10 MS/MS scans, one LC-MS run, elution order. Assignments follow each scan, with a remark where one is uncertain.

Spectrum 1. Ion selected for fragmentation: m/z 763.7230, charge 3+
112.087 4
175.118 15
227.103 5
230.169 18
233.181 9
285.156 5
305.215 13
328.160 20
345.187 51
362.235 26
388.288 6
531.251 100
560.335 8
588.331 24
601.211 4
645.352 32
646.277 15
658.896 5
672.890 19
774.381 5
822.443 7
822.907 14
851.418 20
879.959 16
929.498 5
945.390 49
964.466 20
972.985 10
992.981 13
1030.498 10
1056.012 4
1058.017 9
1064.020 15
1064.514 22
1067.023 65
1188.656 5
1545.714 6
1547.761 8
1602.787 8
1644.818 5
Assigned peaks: R-17 immonium (112.087); y1 (175.118); internal PE (227.103); cleaved tag (305.215); y3-17 (328.160); y3 (345.187); b1 (362.235); y5 (531.251); a3 (560.335); b3 (588.331); internal P(ox)GEDGE (601.211); b4 (645.352); y6 (646.277); b8(2+) (672.890); y12(2+) (774.381); b11(2+) (822.443); y13(2+) (822.907); y14(2+) (851.418); b12(2+) (879.959); y9 (945.390); y16(2+) (964.466); b14(2+) (972.985); b16(2+) (1058.017); y12 (1547.761); y13 (1644.818)
Candidates, best first: {"(tmtpro)-GPEGPP(ox)GK(tmtpro)P(ox)GEDGEP(ox)GR": 0.75}

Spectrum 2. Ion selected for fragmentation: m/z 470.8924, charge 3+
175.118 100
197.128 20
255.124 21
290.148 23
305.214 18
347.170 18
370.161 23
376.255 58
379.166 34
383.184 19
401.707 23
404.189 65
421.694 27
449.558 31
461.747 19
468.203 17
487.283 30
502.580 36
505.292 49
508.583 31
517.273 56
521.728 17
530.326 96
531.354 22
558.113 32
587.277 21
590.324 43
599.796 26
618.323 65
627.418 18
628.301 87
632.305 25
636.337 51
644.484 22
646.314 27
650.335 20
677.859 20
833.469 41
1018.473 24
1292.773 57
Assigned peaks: y1 (175.118); y2 (290.148); cleaved tag (305.214); b1 (376.255); y3 (404.189); precursor-64(3+) (449.558); b2 (487.283); y4 (517.273); a3 (590.324); b3 (618.323); y5-18 (628.301); y5 (646.314)
Candidates, best first: {"(tmtpro)-AE(-h2o)MM(ox)ELNDR": 0.80, "(tmtpro)-AEMM(ox)E(-h2o)LNDR": 0.05}

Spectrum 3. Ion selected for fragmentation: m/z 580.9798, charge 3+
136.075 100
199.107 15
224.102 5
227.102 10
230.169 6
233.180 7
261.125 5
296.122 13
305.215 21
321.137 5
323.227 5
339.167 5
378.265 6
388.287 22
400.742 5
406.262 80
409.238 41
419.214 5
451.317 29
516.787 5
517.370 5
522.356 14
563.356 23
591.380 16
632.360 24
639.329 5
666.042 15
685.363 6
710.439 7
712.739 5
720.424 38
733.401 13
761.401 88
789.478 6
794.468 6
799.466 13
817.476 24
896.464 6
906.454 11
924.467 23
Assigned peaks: Y immonium (136.075); internal PE-28 (199.107); internal PE (227.102); internal YP (261.125); internal PES(-h2o) (296.122); cleaved tag (305.215); a1 (378.265); b1 (406.262); y5(2+) (409.238); y1 (451.317); y2 (522.356); y3 (591.380); b3 (632.360); y4 (720.424); a4 (733.401); b4 (761.401); y5-18 (799.466); y5 (817.476); a5 (896.464); b5-18 (906.454); b5 (924.467)
Candidates, best first: {"(tmtpro)-TPEEYPES(-h2o)AK(tmtpro)": 0.90}
Modifications: a TMTpro tag on the N-terminus, dehydration on S8 and a TMTpro tag on K10; Elemental formula: C66[13C]14H123N13[15N]4O25; Calculated monoisotopic mass: 1739.9227 Da; Precursor mass error: -2.9 ppm; Share of listed intensity explained: 80%; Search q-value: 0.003

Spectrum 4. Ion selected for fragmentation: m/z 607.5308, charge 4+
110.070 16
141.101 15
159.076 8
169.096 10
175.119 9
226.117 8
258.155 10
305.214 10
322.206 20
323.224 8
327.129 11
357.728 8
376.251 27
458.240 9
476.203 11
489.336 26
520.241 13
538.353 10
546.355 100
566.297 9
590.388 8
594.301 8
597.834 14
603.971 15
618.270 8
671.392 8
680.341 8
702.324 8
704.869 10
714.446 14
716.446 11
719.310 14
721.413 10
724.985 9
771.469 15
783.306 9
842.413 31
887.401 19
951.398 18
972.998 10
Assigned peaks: y1 (175.119); internal GPA (226.117); y2-64 (258.155); cleaved tag (305.214); b1 (376.251); y8(2+) (476.203); b2 (489.336); b3 (546.355); y5-64 (618.270); b5 (714.446); y6-64 (719.310); b6 (771.469); y6 (783.306); y8-64 (887.401); y8 (951.398)
Candidates, best first: {"(tmtpro)-ALGPAGC(cam)EADASAPATC(cam)AEM(ox)R at M+1": 0.90}
Modifications: a TMTpro tag on the N-terminus, carbamidomethylation on C7, carbamidomethylation on C17 and oxidation on M20; Elemental formula: C91[13C]7H161N27[15N]2O36S3; Calculated monoisotopic mass: 2425.0997 Da; Share of listed intensity explained: 51%; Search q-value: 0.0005

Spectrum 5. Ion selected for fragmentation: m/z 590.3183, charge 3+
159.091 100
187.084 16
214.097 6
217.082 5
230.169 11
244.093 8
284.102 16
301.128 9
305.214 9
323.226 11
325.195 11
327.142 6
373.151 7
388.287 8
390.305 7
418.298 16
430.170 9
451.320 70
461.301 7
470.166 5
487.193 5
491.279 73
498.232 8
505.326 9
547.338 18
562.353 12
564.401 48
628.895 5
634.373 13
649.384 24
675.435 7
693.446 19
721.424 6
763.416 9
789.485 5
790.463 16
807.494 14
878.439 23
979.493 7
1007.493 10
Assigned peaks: cleaved tag (305.214); y3(2+) (325.195); a1 (390.305); b1 (418.298); y1 (451.320); b2 (505.326); b3 (634.373); y3 (649.384); b4 (763.416); b5 (878.439); a6 (979.493); b6 (1007.493)
Candidates, best first: {"(tmtpro)-ISEEDELDT(-h2o)K(tmtpro)": 0.60, "(tmtpro)-ISEEDELD(-h2o)TK(tmtpro)": 0.30}

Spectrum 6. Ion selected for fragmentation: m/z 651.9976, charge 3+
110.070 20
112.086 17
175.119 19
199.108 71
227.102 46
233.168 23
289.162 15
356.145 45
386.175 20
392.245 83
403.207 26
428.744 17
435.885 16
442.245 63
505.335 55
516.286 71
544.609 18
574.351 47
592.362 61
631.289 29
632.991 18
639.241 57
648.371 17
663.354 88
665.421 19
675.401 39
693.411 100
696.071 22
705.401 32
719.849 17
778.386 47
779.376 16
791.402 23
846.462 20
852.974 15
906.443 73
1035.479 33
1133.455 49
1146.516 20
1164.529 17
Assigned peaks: R-17 immonium (112.086); y1 (175.119); internal TP (199.108); internal PE (227.102); y2 (289.162); internal PEE (356.145); y3-17 (386.175); b1 (392.245); y3 (403.207); b2 (505.335); y4 (516.286); b3-18 (574.351); b3 (592.362); y10(2+) (631.289); y5 (663.354); b4-18 (675.401); b4 (693.411); y6 (778.386); y7 (906.443); y8 (1035.479); y9-18 (1146.516); y9 (1164.529)
Candidates, best first: {"(tmtpro)-SISTPEEQDFINNR": 0.99}
Modifications: a TMTpro tag on the N-terminus; Elemental formula: C77[13C]7H133N21[15N]2O30; Calculated monoisotopic mass: 1952.9764 Da; Precursor mass error: -2.8 ppm; Share of listed intensity explained: 69%; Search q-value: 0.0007

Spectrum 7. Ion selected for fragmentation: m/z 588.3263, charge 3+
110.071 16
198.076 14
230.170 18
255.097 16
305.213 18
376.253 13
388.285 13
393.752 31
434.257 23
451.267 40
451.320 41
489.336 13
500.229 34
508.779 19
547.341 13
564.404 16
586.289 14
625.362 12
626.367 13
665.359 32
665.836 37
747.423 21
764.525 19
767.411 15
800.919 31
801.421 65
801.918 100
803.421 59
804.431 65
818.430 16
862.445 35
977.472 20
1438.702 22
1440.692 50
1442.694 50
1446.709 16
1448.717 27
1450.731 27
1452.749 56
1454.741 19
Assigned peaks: cleaved tag (305.213); b1 (434.257); y5(2+) (451.267); y1 (451.320); y6(2+) (508.779); b2 (547.341); y2 (564.404); y9(2+) (665.359); b4 (747.423); y4 (764.525); b5 (862.445)
Candidates, best first: {"(tmtpro)-ELAEDDSILK(tmtpro) plus a sodium ion in place of a proton (+21.982 Da), site not determined": 0.90}

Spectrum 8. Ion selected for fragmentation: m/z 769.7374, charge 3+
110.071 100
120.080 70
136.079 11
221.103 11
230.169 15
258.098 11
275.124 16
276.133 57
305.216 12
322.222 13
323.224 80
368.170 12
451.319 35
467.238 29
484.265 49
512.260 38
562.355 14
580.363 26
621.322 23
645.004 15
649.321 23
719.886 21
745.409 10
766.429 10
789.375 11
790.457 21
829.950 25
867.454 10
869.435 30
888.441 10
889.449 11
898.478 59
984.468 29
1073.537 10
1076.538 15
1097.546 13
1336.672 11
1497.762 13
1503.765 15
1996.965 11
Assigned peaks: H immonium (110.071); F immonium (120.080); cleaved tag (305.216); y1 (451.319); y2-18 (562.355); y2 (580.363); b11(2+) (719.886); y4 (869.435); y5 (984.468); y6 (1097.546); y9-18 (1336.672)
Candidates, best first: {"(tmtpro)-AGFVHHGTVLDC(cam)EEK(tmtpro)": 0.85}
Modifications: a TMTpro tag on the N-terminus, carbamidomethylation on C12 and a TMTpro tag on K15; Elemental formula: C89[13C]14H161N23[15N]4O30S; Calculated monoisotopic mass: 2306.1974 Da; Precursor mass error: -3.1 ppm; Share of listed intensity explained: 36%; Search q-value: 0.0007

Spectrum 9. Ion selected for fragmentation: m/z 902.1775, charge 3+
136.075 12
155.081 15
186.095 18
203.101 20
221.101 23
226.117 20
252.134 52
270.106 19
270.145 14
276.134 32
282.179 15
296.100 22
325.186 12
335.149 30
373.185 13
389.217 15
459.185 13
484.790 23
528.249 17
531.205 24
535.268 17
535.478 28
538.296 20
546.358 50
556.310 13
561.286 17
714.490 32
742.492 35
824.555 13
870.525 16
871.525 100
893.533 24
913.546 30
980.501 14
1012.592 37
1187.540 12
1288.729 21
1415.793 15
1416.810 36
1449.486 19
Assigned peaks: Y immonium (136.075); internal PAT-18 (252.134); internal PAT (270.145); b3 (546.358); a5 (714.490); b5 (742.492); b6 (871.525); y8 (913.546); y9 (1012.592); y11 (1288.729); b11 (1415.793); y12 (1416.810)
Candidates, best first: {"(tmtpro)-AGLPVEPATFQLYVPALSALWR at M+1": 0.90}
Modifications: a TMTpro tag on the N-terminus; Elemental formula: C123[13C]7H200N28[15N]2O32; Calculated monoisotopic mass: 2702.5120 Da; Share of listed intensity explained: 45%; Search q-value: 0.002

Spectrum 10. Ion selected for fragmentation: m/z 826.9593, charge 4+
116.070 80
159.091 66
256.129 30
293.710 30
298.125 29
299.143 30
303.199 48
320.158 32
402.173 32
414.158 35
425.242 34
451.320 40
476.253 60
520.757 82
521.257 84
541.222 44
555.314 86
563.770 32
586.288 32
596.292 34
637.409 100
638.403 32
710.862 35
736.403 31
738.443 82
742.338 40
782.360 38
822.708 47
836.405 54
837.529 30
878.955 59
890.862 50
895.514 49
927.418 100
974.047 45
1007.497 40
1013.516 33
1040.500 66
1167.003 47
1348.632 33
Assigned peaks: W immonium (159.091); internal PVDI (425.242); y1 (451.320); b2 (555.314); y2 (637.409); y3 (738.443); y4 (837.529); b5 (927.418); b6 (1040.500)
Candidates, best first: {"(tmtpro)-YSPDC(cam)IIIVVSNPVDILTYVTWK(tmtpro) at M+1": 0.90}
Modifications: a TMTpro tag on the N-terminus, carbamidomethylation on C5 and a TMTpro tag on K23; Elemental formula: C142[13C]14H245N29[15N]4O42S; Calculated monoisotopic mass: 3302.8122 Da; Share of listed intensity explained: 31%; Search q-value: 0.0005

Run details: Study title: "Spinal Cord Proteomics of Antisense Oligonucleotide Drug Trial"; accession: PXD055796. Species sampled: Homo sapiens. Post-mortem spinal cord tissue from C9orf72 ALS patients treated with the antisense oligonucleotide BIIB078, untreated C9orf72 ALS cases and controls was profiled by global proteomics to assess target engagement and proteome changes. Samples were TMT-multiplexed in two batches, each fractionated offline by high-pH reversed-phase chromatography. Sample conditions: run type: fraction series; material: spinal cord tissue; extract: high-pH reversed-phase peptide fraction; fraction: 49. Cleaved with trypsin. Mass spectrometer Orbitrap Astral, fragmentation HCD.